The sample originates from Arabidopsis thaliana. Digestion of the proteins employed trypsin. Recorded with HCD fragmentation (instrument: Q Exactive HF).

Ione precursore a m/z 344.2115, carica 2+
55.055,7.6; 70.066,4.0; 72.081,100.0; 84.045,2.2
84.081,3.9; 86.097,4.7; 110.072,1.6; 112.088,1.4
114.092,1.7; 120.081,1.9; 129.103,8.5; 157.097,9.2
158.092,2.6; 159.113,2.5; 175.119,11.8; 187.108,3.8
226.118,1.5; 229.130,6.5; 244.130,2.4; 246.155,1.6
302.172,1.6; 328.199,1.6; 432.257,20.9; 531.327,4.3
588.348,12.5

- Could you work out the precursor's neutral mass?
  Mass (neutral) 686.408 Da, computed as (m/z − 1.00728) × 2.

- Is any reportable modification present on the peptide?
  No modification to report.

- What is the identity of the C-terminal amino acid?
  R, arginine.

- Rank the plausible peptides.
  VGVSVAR (99%)

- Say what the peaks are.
  immonium V 72.081 | y4 432.257 | y6 588.348 | y1 175.119 | b2 157.097 | a2 129.103 | y2-NH3 229.130 | y5 531.327 | int. VS 187.108 | y1-NH3 158.092 | int. VS-CO 159.113 | int. GVS 244.130 | y2 246.155 | y3-NH3 328.199 | int. GVS-H2O 226.118 | immonium R-NH3 112.088

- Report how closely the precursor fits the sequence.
  The theoretical value, m/z 344.2110, yields a relative error of +1.3 ppm.

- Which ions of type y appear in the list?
  y1, y2, y4, y5 and y6.

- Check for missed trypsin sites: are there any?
  Zero.

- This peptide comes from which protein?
  12S seed storage protein CRC (CRC, Q96318), residues 71 to 77 (other genes whose proteins hold it: 2).